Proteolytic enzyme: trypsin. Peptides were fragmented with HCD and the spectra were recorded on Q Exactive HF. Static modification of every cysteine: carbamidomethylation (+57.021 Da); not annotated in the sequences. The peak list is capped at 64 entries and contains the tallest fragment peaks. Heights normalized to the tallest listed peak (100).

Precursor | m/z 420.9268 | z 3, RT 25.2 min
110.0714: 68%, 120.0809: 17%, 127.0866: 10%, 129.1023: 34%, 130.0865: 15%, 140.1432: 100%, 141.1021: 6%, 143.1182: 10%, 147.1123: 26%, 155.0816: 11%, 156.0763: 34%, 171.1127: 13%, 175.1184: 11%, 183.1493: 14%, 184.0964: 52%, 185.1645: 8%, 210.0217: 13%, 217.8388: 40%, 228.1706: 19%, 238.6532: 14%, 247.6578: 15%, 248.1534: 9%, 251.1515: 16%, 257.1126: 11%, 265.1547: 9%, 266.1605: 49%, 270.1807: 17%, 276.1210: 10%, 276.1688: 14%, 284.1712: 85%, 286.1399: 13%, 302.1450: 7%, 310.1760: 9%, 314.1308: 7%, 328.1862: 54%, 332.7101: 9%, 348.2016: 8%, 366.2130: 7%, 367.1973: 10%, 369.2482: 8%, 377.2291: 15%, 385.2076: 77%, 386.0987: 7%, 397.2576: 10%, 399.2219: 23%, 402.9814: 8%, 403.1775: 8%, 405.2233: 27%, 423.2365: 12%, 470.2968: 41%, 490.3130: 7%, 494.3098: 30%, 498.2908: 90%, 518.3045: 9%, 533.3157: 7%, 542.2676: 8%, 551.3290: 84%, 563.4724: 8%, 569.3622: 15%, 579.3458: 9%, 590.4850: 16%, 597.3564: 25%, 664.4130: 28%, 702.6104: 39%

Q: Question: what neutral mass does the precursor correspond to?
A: Result 1259.759 Da; calc: (m/z − 1.00728) × 3.

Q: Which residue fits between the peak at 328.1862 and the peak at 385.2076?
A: Observed 57.0214, residue mass 57.0215, matched to glycine (G).

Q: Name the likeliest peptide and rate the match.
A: VK(succ)GLVLGPIHK (confidence 0.98)

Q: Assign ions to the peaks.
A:
147.1123 y1
284.1712 y2
397.2576 y3
494.3098 y4
247.6578 y4++
551.3290 y5
276.1688 y5++
664.4130 y6
332.7101 y6++
328.1862 b2
385.2076 b3
498.2908 b4
597.3564 b5
129.1023 y1-H2O
130.0865 y1-NH3
266.1605 y2-H2O
310.1760 b2-H2O
367.1973 b3-H2O
579.3458 b5-H2O
470.2968 a4
569.3622 a5
127.0866 internal GP-CO
143.1182 internal GL-CO
155.0816 internal GP
171.1127 internal GL
251.1515 internal IH
270.1807 internal GLV
286.1399 internal K(succ)G
348.2016 internal PIH
399.2219 internal K(succ)GL
405.2233 internal GPIH
110.0714 Imm-H

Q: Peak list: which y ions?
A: y1, y2, y3, y4, y5 and y6.